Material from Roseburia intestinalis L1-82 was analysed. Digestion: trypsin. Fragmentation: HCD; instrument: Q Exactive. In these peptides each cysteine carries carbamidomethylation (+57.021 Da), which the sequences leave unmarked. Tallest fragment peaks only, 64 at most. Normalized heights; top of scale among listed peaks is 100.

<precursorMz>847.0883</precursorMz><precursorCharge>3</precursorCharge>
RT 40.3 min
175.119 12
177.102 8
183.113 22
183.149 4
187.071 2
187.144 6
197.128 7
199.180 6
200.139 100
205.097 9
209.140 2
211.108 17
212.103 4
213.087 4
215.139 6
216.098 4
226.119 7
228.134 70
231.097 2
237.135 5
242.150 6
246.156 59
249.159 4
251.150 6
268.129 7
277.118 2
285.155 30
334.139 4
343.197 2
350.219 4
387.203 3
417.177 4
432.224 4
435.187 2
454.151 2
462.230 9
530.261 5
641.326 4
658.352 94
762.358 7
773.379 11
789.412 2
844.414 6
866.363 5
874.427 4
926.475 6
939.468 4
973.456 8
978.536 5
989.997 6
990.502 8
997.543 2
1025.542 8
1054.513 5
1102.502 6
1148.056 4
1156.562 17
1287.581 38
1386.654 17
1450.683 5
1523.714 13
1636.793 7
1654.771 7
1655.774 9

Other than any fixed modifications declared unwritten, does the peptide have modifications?
No.

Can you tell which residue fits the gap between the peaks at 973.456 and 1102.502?
That is a gap of 129.046, so it matches glutamate (E) (residue mass 129.043).

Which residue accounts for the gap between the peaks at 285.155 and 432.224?
Difference 147.069, in line with phenylalanine (F) (residue mass 147.068).

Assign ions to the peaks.
- y1, 175.12
- int GF-CO, 177.10
- int AD, 187.07
- int TL-CO, 187.14
- int PV, 197.13
- a2, 200.14
- int GF, 205.10
- int HV-CO, 209.14
- b2-NH3, 211.11
- int DP, 213.09
- int TL, 215.14
- b2, 228.13
- int ET, 231.10
- int HV, 237.14
- int LQ, 242.15
- y2, 246.16
- int LH, 251.15
- b3-NH3, 268.13
- int FE, 277.12
- b3, 285.16
- int GFE, 334.14
- int TLQ, 343.20
- int LHV, 350.22
- b4, 432.22
- int GFET, 435.19
- y4, 462.23
- y6-NH3, 641.33
- y6, 658.35
- y14^2+, 762.36
- y7, 773.38
- y8, 844.41
- y17^2+, 939.47
- y9, 973.46
- y19^2+, 1054.51
- y10, 1102.50
- y21-NH3^2+, 1148.06
- y21^2+, 1156.56
- y12, 1287.58
- y13, 1386.65
- y14, 1523.71
- y15, 1636.79

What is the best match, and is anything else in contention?
NLGFETLQLHVGQEEADPVTDAR - 0.99

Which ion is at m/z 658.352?
m/z 658.352 is identified as y6, representing the last 6 residues (PVTDAR), charge 1+.

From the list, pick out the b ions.
b2, b3 and b4.

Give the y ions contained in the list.
y1, y2, y4, y6, y7, y8, y9, y10, y12, y13, y14, y15, y17, y19 and y21.